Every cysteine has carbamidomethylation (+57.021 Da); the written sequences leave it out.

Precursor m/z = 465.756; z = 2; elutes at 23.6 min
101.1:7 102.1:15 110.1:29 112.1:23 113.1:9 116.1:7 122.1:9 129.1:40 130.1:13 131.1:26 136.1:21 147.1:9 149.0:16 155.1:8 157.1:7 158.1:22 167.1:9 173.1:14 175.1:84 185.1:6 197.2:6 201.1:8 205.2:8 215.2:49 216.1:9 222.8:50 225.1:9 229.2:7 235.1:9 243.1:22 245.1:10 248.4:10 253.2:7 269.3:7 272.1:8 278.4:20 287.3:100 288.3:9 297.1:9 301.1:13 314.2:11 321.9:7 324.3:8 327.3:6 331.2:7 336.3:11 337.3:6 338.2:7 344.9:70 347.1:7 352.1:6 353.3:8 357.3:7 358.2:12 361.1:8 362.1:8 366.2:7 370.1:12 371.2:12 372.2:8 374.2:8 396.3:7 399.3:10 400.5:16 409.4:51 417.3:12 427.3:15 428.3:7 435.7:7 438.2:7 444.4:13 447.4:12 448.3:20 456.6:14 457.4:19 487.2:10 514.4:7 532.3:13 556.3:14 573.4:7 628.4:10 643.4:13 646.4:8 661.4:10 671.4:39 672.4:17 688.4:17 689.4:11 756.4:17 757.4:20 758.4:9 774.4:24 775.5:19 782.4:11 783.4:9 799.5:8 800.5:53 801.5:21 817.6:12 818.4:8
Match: EIEDRLR - 0.75; none of these - 0.25
Explained peaks:
y1 175.1
y5²⁺ 344.9
a2 215.2
y1-NH3 158.1
b2 243.1
y6 801.5
y5 688.4
b6 756.4
y3-NH3 427.3
a1 102.1
y3 444.4
b5 643.4
b4 487.2
y2 288.3
b2-H2O 225.1
b3 372.2
y1-H2O 157.1

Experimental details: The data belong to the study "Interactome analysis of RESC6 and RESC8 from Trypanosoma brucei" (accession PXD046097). The sample is from Trypanosoma brucei. The sample: strain: procyclic form 29-13; material: mitochondrial extract; extract: streptavidin pulldown of biotinylated proteins; genotype: RESC8-TurboID, RESC14 RNAi. Proteolysis was carried out with trypsin. Spectra were acquired by HCD fragmentation; the instrument was Orbitrap Fusion Lumos. The fragment scans are low resolution (about ±0.5 m/z).